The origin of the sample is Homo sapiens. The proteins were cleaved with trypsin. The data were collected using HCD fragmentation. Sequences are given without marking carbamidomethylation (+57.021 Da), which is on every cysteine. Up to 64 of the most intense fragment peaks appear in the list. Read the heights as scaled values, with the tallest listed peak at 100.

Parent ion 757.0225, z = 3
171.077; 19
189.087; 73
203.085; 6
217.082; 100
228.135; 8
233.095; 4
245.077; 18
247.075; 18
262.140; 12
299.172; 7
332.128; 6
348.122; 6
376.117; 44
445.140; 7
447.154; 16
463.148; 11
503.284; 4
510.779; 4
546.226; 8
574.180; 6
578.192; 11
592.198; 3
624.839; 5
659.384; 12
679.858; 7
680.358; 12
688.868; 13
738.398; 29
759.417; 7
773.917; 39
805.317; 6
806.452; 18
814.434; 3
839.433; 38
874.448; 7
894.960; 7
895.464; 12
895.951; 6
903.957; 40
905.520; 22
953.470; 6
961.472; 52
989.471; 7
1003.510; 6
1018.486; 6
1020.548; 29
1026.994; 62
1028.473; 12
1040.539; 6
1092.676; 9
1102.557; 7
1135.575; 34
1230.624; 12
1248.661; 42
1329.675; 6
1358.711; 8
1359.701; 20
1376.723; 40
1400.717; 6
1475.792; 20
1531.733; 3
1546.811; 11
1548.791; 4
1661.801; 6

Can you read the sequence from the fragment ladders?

From precursor m/z 757.0225 and charge 3+, the neutral mass comes to 2268.046 Da.

The y ladder begins at 19.018 (water plus a proton) and is read from the C-terminus:
y2 262.140: +243.122 = tentatively D + K, or R + S, order unknown
y4 503.284: +241.144 = tentatively L/I + Q, order unknown
y5 659.384: +156.100 = R
y6 806.452: +147.068 = F
y7 905.520: +99.068 = V
y8 1020.548: +115.028 = D
y9 1135.575: +115.027 = D
y10 1248.661: +113.086 = L/I
y11 1376.723: +128.062 = Q
y12 1475.792: +99.069 = V
y13 1546.811: +71.019 = A
End of the y ladder to MH+: 722.24 = a gap that this step does not resolve

b ladder (N-terminus first), start = proton (1.007):
b2 217.082: +216.075 = tentatively D + T, or E + S, order unknown
b3 348.122: +131.040 = M
b4 463.148: +115.026 = D
b5 592.198: +129.050 = E

Joining the ladders at b 592.198 and y 1546.811: 131.05 = M

The steps fix <gap 216.075>MDEMAVQLDDVFR<gap 241.144><gap 243.122>, where a mass stands for residues that they leave open. L is written for L/I.

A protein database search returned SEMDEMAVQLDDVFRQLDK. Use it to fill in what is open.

216.075 Da is SE, whose residues add up to 216.075.
241.144 Da is QL, whose residues add up to 241.143.
243.122 Da is DK, whose residues add up to 243.122.
The whole peptide comes to 2268.040 Da, against 2268.046 measured.

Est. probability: 99%
Annotated peaks:
a2: 189.087
int(MA): 203.085
b2: 217.082
int(VQ): 228.135
int(DE): 245.077
int(MD): 247.075
y2: 262.140
int(AVQ): 299.172
int(EMA): 332.128
b3: 348.122
int(EMD): 376.117
b4-H2O: 445.140
int(DEMA): 447.154
b4: 463.148
y4: 503.284
y8²⁺: 510.779
b5-H2O: 574.180
b5: 592.198
y10²⁺: 624.839
y5: 659.384
y11-H2O²⁺: 679.858
y11-NH3²⁺: 680.358
y11²⁺: 688.868
y12²⁺: 738.398
y13²⁺: 773.917
y6: 806.452
y14²⁺: 839.433
y15-H2O²⁺: 894.960
y15-H2O²⁺ M+1: 895.464
y15²⁺: 903.957
y7: 905.520
y16²⁺: 961.472
y8-NH3: 1003.510
y17-NH3²⁺: 1018.486
y8: 1020.548
y17²⁺: 1026.994
y9: 1135.575
y10: 1248.661
y11-H2O: 1358.711
y11-NH3: 1359.701
y11: 1376.723
y12: 1475.792
y13: 1546.811